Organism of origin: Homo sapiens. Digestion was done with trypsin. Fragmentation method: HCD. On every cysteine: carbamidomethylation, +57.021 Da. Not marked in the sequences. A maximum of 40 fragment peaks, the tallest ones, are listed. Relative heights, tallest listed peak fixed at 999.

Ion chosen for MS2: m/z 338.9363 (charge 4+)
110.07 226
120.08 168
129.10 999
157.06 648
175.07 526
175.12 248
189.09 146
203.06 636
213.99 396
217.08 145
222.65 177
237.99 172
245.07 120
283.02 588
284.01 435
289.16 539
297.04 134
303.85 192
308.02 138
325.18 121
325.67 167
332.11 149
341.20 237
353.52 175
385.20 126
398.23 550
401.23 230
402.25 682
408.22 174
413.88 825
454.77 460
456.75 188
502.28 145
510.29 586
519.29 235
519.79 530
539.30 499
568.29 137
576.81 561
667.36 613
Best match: LSDELKQHLNR
Match confidence: very high
Formula: C57H97N19O19
Explained intensity: 56%
Cleavages seen: 10 of 10
Precursor neutral mass: 1351.716 Da
Order not fixed by the main ion series: none
Fragment matches: y10 3+ (413.88), y3 (402.25), internal SD (203.06), y5 (667.36), y8-H2O 2+ (510.29), y9 2+ (576.81), y6 2+ (398.23), y2 (289.16), internal SD-CO (175.07), y4 (539.30), y7 2+ (454.77), y1 (175.12), y8 2+ (519.29), Imm-H (110.07), y5-NH3 2+ (325.67), internal SDE (332.11), internal DE-CO (217.08), y9-NH3 2+ (568.29), internal DE (245.07)